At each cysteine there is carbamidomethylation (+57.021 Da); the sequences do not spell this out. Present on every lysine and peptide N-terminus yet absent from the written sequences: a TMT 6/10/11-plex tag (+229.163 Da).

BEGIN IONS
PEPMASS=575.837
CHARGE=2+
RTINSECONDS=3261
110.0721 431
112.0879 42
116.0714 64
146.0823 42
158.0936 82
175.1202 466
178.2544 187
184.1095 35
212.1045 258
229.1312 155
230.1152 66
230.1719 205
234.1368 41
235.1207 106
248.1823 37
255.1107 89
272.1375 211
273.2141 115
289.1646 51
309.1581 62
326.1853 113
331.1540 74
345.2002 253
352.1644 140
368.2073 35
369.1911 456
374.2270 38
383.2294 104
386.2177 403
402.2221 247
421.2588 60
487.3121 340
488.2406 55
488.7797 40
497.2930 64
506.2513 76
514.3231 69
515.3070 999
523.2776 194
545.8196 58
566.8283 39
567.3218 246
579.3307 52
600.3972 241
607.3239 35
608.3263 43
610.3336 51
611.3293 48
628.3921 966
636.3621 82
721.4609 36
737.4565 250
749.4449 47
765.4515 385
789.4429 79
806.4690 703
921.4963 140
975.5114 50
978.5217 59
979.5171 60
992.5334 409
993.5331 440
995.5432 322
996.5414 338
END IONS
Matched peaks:
110.07	immonium H
112.09	immonium R-NH3
158.09	y(1)-NH3
175.12	y(1)
184.11	internal-PN-CO
212.10	internal-PN
230.17	whole tag
235.12	internal-HP
272.14	y(2)-NH3
289.16	y(2)
345.20	b(1)
368.21	y(3)-H2O
369.19	y(3)-NH3
374.23	a(2)
383.23	b(5)(2+)
386.22	y(3)
402.22	b(2)
421.26	internal-GLIH
487.31	a(3)
488.78	b(7)(2+)
497.29	b(3)-H2O
506.25	y(4)-NH3
515.31	b(3)
523.28	y(4)
566.83	p-H2O(2+)
567.32	p-NH3(2+)
600.40	a(4)
628.39	b(4)
636.36	y(5)
737.46	a(5)
749.44	y(6)
765.45	b(5)
789.44	y(7)-NH3
806.47	y(7)
Sequence: N(deam)GLIHPNR
Match confidence: 99%
PTMs: deamidation on N1
Bonds covered: 7 of 7
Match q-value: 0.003
Measured neutral mass: 1149.659 Da
Stretches of unproven order: none

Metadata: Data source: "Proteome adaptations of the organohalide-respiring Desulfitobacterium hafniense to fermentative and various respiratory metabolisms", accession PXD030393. Material from Desulfitobacterium hafniense DCB-2 was analysed. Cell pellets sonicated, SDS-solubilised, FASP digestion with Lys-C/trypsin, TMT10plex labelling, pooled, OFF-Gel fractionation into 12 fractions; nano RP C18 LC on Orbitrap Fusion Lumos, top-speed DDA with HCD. The sample: strain: DCB-2; material: cells; extract: OFF-Gel peptide fraction; fraction: 10. The proteins underwent trypsin digestion. Note that the data were acquired on Orbitrap Fusion Lumos with HCD fragmentation.